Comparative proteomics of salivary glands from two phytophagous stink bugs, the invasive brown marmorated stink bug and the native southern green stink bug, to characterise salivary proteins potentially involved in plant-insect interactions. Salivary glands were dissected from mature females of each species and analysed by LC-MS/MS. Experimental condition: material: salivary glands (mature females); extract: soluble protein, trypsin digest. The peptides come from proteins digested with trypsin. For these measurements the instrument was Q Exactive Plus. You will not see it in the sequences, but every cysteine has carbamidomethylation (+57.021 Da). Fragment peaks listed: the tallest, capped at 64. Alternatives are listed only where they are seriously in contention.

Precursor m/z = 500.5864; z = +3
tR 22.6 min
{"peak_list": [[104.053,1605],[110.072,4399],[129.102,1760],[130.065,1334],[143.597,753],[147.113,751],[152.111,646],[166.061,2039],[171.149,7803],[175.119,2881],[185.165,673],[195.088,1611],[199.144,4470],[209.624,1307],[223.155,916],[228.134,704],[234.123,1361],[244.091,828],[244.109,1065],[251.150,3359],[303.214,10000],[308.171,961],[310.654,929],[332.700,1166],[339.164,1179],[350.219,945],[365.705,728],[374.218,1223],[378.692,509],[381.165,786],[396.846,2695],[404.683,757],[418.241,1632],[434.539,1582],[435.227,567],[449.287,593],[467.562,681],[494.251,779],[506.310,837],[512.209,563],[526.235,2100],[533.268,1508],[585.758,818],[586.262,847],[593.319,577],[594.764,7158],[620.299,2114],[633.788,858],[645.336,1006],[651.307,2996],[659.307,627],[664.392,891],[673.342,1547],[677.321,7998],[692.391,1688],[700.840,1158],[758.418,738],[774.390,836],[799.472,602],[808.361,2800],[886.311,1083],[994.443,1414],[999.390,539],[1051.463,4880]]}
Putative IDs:
* VVIHGWMGSDDKR: 0.99
Mass error: +1.5 ppm | Bond coverage: 12 of 12 | Order not shown by the fragments: none
Peak annotations: y1 at 175.119, y2 at 303.214, y2++ at 152.111, y3 at 418.241, y3++ at 209.624, y4 at 533.268, y5 at 620.299, y5++ at 310.654, y6 at 677.321, y6++ at 339.164, y7 at 808.361, y7++ at 404.683, y8 at 994.443, y9 at 1051.463, y9++ at 526.235, y10++ at 594.764, y10+++ at 396.846, y11++ at 651.307, y11+++ at 434.539, y12++ at 700.840, y12+++ at 467.562, b2 at 199.144, b4 at 449.287, b5 at 506.310, b6 at 692.391, y2-NH3++ at 143.597, y6-H2O at 659.307, y10-H2O++ at 585.758, a2 at 171.149, a6 at 664.392, HG internal at 195.088, IH-CO internal at 223.155, GW internal at 244.109, IH internal at 251.150, IHG internal at 308.171, VIH internal at 350.219, HGW internal at 381.165, IHGW internal at 494.251, HGWM internal at 512.209, Imm-M at 104.053, Imm-H at 110.072, y10-H2O++ isotope at 586.262